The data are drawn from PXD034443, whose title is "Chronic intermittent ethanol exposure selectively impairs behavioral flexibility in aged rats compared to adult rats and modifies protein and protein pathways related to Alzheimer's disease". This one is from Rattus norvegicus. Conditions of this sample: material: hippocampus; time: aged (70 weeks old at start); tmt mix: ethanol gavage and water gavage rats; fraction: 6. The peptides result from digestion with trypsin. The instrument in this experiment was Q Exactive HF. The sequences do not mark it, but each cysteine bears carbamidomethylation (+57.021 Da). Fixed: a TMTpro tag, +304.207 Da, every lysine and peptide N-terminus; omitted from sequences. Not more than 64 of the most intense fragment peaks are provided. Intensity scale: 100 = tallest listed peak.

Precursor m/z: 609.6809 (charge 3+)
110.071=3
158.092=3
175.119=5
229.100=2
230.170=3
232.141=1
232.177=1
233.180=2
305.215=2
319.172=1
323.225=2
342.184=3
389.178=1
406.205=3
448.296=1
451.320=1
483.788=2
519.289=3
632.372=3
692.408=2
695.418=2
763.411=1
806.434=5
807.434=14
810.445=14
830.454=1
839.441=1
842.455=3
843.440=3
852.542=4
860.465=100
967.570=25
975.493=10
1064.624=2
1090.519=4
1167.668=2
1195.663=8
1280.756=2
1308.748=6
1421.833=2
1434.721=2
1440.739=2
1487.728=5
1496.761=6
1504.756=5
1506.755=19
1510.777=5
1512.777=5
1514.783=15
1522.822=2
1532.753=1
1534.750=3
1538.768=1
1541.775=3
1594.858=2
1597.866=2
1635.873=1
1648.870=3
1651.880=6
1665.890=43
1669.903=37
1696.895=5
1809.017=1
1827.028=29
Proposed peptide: KDDPMLLSSGR 99%
Modifications: only the fixed ones
Theoretical neutral mass: 1826.0217 Da
Cleavages seen: 10 of 10
Source protein: Protein-L-isoaspartate(D-aspartate) O-methyltransferase (Pcmt1, P22062)
Observed mass: 1826.021 Da
What each peak is: {"175.12": "y1", "232.14": "y2", "319.17": "y3", "406.21": "y4", "519.29": "y5", "632.37": "y6", "763.41": "y7", "860.47": "y8", "975.49": "y9", "1090.52": "y10", "852.54": "b2", "967.57": "b3", "1064.62": "b4", "1195.66": "b5", "1308.75": "b6", "1421.83": "b7", "158.09": "y1-NH3", "389.18": "y4-NH3", "842.46": "y8-H2O", "843.44": "y8-NH3", "1167.67": "a5", "1280.76": "a6", "1827.03": "p", "229.10": "PM internal", "342.18": "PML internal", "305.22": "whole tag"}